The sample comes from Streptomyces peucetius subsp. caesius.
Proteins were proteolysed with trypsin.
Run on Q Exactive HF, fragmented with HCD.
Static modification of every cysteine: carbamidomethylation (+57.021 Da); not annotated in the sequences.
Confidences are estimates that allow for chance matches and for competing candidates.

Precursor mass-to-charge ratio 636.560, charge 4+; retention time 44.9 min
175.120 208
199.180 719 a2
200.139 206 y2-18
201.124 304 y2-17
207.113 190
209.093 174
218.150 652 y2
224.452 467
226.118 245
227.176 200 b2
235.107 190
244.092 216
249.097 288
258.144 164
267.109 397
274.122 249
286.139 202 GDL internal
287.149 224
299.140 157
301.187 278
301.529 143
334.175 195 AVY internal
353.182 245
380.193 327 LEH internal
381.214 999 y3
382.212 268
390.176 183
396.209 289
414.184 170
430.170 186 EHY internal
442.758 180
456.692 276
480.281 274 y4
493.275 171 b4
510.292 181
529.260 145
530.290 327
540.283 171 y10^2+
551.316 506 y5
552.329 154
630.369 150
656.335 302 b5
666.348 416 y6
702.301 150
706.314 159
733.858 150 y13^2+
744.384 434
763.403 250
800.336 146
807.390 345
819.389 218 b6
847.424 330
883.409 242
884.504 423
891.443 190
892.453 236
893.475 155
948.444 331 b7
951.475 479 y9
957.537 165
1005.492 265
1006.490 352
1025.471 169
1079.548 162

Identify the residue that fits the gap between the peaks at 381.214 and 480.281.
That is a gap of 99.067, so it matches valine (V) (residue mass 99.068).

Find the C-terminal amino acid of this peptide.
Lysine, K.

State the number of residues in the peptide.
The peptide is 21 residues long.

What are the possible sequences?
LLEHYYEECLNKGDLDAVYAK
Reliability: firm
Other possibilities: none found
Apparently also in the isolation window: SLEENQVVNFDVTQGPK (3+), giving y3 301.187, y5 530.290, y7 744.384, y9 1005.492